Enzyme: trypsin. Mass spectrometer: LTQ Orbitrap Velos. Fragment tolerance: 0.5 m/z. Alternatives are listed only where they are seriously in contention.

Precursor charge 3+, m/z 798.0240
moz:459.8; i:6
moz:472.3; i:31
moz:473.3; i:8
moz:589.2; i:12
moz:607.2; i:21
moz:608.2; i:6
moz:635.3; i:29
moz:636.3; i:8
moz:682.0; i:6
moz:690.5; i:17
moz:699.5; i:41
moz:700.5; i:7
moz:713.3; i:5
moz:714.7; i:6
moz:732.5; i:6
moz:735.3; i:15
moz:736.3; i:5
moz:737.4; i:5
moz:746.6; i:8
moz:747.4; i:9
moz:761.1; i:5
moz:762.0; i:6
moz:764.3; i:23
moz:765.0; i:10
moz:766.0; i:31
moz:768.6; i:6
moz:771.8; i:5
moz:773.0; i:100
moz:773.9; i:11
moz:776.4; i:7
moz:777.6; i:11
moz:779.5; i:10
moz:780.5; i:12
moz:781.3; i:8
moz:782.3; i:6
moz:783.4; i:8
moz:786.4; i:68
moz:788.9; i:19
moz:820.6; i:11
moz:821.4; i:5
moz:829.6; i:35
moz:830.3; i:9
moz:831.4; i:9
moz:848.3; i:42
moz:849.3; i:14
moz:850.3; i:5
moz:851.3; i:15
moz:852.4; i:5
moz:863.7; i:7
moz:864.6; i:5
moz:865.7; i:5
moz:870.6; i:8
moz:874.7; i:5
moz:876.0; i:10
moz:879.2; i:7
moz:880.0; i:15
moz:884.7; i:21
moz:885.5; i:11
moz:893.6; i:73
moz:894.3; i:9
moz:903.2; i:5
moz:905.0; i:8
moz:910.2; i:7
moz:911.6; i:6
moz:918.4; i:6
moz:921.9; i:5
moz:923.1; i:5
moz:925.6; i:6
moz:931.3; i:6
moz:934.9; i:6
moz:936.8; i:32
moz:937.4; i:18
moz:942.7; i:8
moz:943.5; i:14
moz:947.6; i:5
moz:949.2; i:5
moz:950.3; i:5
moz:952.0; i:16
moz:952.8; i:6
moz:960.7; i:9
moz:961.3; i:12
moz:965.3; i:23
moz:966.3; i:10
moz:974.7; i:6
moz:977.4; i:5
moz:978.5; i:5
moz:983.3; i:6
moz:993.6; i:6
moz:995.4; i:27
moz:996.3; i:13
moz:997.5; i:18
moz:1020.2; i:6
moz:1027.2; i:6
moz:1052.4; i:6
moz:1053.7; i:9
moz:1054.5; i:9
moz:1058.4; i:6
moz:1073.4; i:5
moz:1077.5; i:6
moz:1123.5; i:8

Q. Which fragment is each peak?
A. {"y4": 472.3, "y5": 635.3, "y6": 764.3, "y7": 851.3, "y8": 965.3, "y13 2+": 699.5, "y14 2+": 773.0, "y15 2+": 829.6, "y16 2+": 893.6, "b6": 607.2, "b7": 735.3, "b8": 848.3, "b9": 995.4, "b10": 1052.4, "b18 2+": 961.3, "b6-H2O": 589.2, "b9-H2O": 977.4, "b18-H2O 2+": 952.0, "y4 iso1": 473.3, "b6 iso1": 608.2, "y5 iso1": 636.3, "b7 iso1": 736.3, "b8 iso1": 849.3, "y7 iso1": 852.4, "y8 iso1": 966.3, "b9 iso1": 996.3}

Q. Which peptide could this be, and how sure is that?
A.
1) C[Methylthio]ATDAVQIFGGNGFNSEYPVEK (confident, 99%)

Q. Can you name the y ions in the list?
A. y4, y5, y6, y7, y8, y13, y14, y15 and y16.